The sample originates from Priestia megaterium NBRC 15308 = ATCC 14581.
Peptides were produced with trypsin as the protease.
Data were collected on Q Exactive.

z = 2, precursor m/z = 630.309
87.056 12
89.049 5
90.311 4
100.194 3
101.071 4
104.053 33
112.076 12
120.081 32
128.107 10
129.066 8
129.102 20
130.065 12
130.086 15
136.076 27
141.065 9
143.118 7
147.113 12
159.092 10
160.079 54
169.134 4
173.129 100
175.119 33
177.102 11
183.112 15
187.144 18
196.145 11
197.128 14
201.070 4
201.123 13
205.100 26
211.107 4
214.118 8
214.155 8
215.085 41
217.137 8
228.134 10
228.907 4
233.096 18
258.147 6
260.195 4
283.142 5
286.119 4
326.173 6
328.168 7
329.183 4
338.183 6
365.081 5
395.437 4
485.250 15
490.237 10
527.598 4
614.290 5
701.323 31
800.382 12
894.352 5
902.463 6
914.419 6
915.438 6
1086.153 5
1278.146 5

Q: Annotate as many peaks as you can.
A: 175.119 = y1 +R | 338.183 = y2 +Y | 485.250 = y3 +F | 614.290 = y4 +E | 701.323 = y5 +S | 800.382 = y6 +V | 914.419 = y7 +N | 233.096 = b2 +MT | 215.085 = b2-H2O | 328.168 = b3-H2O | 205.100 = a2 | 329.183 = int(TIN) | 87.056 = Imm-N | 104.053 = Imm-M | 120.081 = Imm-F | 136.076 = Imm-Y

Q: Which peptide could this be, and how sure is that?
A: MTINVSEFYR, probability 0.99

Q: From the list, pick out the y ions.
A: y1, y2, y3, y4, y5, y6 and y7.